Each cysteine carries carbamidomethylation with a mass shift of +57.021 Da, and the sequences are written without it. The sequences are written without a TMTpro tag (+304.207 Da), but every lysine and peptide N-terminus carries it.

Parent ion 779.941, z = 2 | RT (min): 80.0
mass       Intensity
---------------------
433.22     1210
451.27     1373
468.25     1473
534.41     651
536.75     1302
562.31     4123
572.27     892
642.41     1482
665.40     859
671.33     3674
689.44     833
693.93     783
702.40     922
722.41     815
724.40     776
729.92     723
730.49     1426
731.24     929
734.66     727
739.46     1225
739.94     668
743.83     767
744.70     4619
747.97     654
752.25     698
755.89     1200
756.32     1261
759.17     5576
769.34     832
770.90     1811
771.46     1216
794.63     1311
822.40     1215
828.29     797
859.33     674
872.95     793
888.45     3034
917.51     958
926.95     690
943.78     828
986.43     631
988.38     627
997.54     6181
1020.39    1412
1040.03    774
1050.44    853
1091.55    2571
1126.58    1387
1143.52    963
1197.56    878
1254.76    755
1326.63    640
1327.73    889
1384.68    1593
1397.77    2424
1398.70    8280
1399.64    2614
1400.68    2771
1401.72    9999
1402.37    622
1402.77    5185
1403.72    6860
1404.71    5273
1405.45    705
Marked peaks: y6 at 642.41 | y7 +E at 771.46 | y9 +PE at 997.54 | y10 +E at 1126.58 | y11 +A at 1197.56 | b2 +GA at 433.22 | b3 +E at 562.31 | b6 +PEE at 917.51 | b8 +LL at 1143.52 | b11 +GAI at 1384.68 | a3 at 534.41 | p-H2O++ at 770.90
Suggested sequence: GAEPEELLGAIR
How sure: strong
Elemental formula: C62[13C]7H116N16[15N]2O22
Monoisotopic mass: 1557.8687 Da
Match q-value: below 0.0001
Protein match: DNA-binding response regulator, LuxR family (KY5_2149c, A0A291Q6Q6)
Protein positions: 108-119
Residues whose order the peaks leave open: P4-E5, G9-I11

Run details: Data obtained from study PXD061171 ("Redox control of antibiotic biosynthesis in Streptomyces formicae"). The biological source of the sample is Streptomyces formicae. Experimental condition: material: whole-cell biomass; medium: SFM agar; time: 5 days growth. Digested with trypsin. MS/MS on Orbitrap Eclipse, fragmentation by CID. Expect fragment mass errors of up to 0.5 m/z.